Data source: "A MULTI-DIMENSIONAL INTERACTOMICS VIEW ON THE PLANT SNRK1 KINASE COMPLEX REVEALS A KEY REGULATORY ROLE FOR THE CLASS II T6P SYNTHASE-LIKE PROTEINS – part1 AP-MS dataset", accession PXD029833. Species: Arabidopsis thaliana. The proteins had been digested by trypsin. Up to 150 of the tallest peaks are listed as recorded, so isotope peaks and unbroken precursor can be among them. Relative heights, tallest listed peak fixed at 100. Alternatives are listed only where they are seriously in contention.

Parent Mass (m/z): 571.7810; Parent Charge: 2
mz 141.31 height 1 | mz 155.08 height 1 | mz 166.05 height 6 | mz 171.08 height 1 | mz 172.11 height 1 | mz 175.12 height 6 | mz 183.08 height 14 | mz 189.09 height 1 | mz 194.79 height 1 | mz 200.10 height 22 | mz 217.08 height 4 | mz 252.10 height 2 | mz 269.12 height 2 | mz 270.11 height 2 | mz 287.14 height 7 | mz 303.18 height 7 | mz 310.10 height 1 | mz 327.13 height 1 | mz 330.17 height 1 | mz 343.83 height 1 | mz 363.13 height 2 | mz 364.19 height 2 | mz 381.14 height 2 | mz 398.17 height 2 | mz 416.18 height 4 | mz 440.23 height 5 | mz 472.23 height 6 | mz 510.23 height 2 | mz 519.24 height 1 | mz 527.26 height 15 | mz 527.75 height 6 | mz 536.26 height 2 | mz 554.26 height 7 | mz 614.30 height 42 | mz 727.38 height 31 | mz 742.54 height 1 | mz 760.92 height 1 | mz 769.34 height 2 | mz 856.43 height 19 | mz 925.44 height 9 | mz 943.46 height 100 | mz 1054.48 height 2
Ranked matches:
1) AQSELSSHQR - 99%
PTMs: none
Error: -0.1 ppm
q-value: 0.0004
Order not shown by the fragments: none
Fragment ions: y8 = 943.46 | y5 = 614.30 | y6 = 727.38 | b2 = 200.10 | y7 = 856.43 | y4 = 527.26 | b2-17 = 183.08 | y8-18 = 925.44 | b3 = 287.14 | y2 = 303.18 | y8^2 = 472.23 | y9-17^2 = 527.75 | y1 = 175.12 | y3 = 440.23 | b4 = 416.18 | internal-SE = 217.08 | b3-18 = 269.12 | y9-17 = 1054.48 | b3-17 = 270.11 | b4-18 = 398.17 | y6^2 = 364.19 | y9^2 = 536.26 | a2 = 172.11 | internal-SEL = 330.17 | internal-SE-28 = 189.09